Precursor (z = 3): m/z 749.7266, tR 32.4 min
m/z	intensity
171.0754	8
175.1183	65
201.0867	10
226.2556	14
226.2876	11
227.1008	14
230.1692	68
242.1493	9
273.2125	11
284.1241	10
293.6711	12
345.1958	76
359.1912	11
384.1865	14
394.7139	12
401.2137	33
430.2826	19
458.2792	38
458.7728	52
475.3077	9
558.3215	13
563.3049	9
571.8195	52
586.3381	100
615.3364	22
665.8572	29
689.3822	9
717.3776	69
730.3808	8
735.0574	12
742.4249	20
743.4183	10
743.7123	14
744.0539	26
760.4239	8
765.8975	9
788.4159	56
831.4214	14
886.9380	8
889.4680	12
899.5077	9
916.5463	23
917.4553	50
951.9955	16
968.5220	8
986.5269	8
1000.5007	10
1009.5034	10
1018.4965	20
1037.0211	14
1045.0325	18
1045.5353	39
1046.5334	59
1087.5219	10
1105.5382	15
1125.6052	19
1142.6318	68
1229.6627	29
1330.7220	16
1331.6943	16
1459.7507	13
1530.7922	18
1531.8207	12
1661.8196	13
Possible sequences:
1. (+229.16)-DIQMAETSPEGTK(+229.16)PER 0.99
Molecular formula: C89[13C]8H161N23[15N]2O33S
Monoisotopic mass: 2246.1618 Da
Share of listed intensity explained: 80%
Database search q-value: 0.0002
From protein: ATPase MORC2 (MORC2, Q9Y6X9)
Neutral mass: 2246.158 Da
Residues whose order the peaks leave open: P9-E10, G11-K13, P14-E15
Peak assignments:
171.0754	8	?
175.1183	65	y1
201.0867	10	int(AE)
226.2556	14	?
226.2876	11	?
227.1008	14	int(PE)
230.1692	68	tag ion
242.1493	9	int(IQ)
273.2125	11	?
284.1241	10	int(PEG)
293.6711	12	?
345.1958	76	b1
359.1912	11	?
384.1865	14	y3-17
394.7139	12	?
401.2137	33	y3
430.2826	19	a2
458.2792	38	b2
458.7728	52	y6^2
475.3077	9	?
558.3215	13	?
563.3049	9	y8-17^2
571.8195	52	y8^2
586.3381	100	b3
615.3364	22	y9^2
665.8572	29	y10^2
689.3822	9	a4
717.3776	69	b4
730.3808	8	y11^2
735.0574	12	?
742.4249	20	int(PEGTK(+229.16))
743.4183	10	?
743.7123	14	?
744.0539	26	p-17^3
760.4239	8	a5
765.8975	9	y12^2
788.4159	56	b5
831.4214	14	y13^2
886.9380	8	y14-17^2
889.4680	12	a6
899.5077	9	y6-17
916.5463	23	y6
917.4553	50	b6
951.9955	16	y15^2
968.5220	8	?
986.5269	8	?
1000.5007	10	b7-18
1009.5034	10	?
1018.4965	20	b7
1037.0211	14	b15^2
1045.0325	18	?
1045.5353	39	?
1046.5334	59	?
1087.5219	10	b8-18
1105.5382	15	b8
1125.6052	19	y8-17
1142.6318	68	y8
1229.6627	29	y9
1330.7220	16	y10
1331.6943	16	?
1459.7507	13	y11
1530.7922	18	y12
1531.8207	12	?
1661.8196	13	y13

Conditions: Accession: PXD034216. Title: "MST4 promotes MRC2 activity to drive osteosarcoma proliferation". Sample organism: Homo sapiens. Recorded for this sample: strain: SaOS-2; material: osteosarcoma cells; tmt mix: MST4 overexpression and empty vector control, three replicates each. Proteins were proteolysed with trypsin. Mass spectrometer Orbitrap Fusion, fragmentation HCD.